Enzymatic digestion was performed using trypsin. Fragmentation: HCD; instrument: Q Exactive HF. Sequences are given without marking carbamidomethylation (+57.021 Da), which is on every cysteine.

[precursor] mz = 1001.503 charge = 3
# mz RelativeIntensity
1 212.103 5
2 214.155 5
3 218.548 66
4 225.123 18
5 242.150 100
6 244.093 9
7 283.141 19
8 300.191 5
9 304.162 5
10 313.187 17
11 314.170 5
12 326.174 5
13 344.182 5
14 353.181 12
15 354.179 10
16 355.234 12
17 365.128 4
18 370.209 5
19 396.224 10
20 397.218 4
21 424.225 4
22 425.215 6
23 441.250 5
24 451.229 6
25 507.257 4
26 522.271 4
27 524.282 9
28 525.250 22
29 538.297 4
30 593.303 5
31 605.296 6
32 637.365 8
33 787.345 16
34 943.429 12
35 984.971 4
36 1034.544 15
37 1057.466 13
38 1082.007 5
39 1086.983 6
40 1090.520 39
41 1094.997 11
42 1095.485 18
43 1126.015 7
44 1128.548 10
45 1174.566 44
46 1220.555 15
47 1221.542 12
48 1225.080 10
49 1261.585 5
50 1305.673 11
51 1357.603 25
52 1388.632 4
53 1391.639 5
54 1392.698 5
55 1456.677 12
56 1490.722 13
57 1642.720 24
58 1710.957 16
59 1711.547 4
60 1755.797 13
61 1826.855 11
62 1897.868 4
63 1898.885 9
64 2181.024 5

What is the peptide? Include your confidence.
IQIQATPAPNAAALGEVHYNGVFDCFAK (99%)

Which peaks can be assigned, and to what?
y4 525.250
y6 +FD 787.345
y8 +GV 943.429
y9 +N 1057.466
y10 +Y 1220.555
y11 +H 1357.603
y12 +V 1456.677
y14 +GE 1642.720
y15 +L 1755.797
y16 +A 1826.855
y17 +A 1897.868
y18²⁺ +A 984.971
y20²⁺ +PN 1090.520
y21²⁺ +A 1126.015
y22²⁺ +P 1174.566
y23²⁺ +T 1225.080
b2 +IQ 242.150
b3 +I 355.234
b10 1034.544
y20-NH3²⁺ 1082.007
b2-NH3 225.123
b6-H2O 637.365
a2 214.155
int. PN 212.103
int. APN 283.141
int. IQA 313.187
int. APNA 354.179
int. QIQ 370.209
int. PNAAA 425.215
int. PAPNA 451.229
int. PAPNAA 522.271
int. PNAAAL 538.297
y17 M+1 1898.885